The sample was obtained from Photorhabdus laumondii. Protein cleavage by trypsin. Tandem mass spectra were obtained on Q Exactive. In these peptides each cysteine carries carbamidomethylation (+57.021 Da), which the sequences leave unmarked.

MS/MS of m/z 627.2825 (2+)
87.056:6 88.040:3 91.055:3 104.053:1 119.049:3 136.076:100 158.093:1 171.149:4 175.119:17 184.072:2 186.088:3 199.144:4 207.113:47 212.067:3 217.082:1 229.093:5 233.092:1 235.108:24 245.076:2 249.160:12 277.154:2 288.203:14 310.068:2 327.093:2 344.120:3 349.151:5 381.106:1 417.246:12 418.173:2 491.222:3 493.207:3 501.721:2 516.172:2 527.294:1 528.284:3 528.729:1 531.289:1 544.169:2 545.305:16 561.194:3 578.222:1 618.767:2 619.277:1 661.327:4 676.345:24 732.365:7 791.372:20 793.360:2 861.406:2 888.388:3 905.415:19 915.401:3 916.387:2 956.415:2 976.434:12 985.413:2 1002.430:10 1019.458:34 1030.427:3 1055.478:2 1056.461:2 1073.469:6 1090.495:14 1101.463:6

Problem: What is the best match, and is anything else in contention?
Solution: YANNDMQELR
ID confidence: confident, 99%

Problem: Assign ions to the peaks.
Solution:
imm. N: 87.056
imm. D: 88.040
imm. M: 104.053
imm. Y: 136.076
y1-NH3: 158.093
y1: 175.119
AN internal: 186.088
a2: 207.113
NN internal: 229.093
b2: 235.108
y2: 288.203
NND internal: 344.120
b3: 349.151
y3: 417.246
y8-NH3(2+): 501.721
y4-H2O: 527.294
y4: 545.305
b5-NH3: 561.194
b5: 578.222
p-NH3(2+): 618.767
p-NH3(2+) isotope: 619.277
y5: 676.345
y6: 791.372
y7-NH3: 888.388
y7: 905.415
y8-NH3: 1002.430
y8: 1019.458
y9-NH3: 1073.469
y9: 1090.495

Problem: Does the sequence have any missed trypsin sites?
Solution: It has none.

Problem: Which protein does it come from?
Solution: 2-amino-3-ketobutyrate coenzyme A ligase (kbl, A0A6L9JRC1), residues 153 to 162.